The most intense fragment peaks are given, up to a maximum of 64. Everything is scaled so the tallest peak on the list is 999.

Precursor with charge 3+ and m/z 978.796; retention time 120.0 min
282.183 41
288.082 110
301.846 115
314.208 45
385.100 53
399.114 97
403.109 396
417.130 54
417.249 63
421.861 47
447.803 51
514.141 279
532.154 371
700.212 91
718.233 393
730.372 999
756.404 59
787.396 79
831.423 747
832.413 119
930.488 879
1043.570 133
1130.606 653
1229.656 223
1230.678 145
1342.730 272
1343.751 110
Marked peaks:
417.25 y4
730.37 y7
831.42 y8
930.49 y9
1043.57 y10
1130.61 y11
1229.66 y12
417.13 b4
532.15 b5
718.23 b6
399.11 b4-H2O
514.14 b5-H2O
700.21 b6-H2O
288.08 GDD internal
314.21 LVT internal
403.11 GDDD internal
Sequences that fit:
  (ac)-SGDDDWWTSSNEAVLVSLVTPTDNGVK: 90%
Chemical formula: C127H192N32O48
Theoretical neutral mass: 2933.3567 Da
Share of listed intensity explained: 84%
Cleavages seen: 10 of 26
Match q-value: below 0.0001
Species: Sordaria macrospora
Neutral mass: 2933.366 Da
Residues the ladder does not order: S1-D4, W7-L15, P21-D23, N24-K27

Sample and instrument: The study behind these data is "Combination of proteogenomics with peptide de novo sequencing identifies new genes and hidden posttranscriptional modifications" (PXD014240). Taxon: Sordaria macrospora. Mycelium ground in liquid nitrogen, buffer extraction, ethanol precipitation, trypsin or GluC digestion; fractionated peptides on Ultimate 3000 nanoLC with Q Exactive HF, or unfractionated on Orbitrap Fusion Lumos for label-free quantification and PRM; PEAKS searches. Digestion enzyme: trypsin.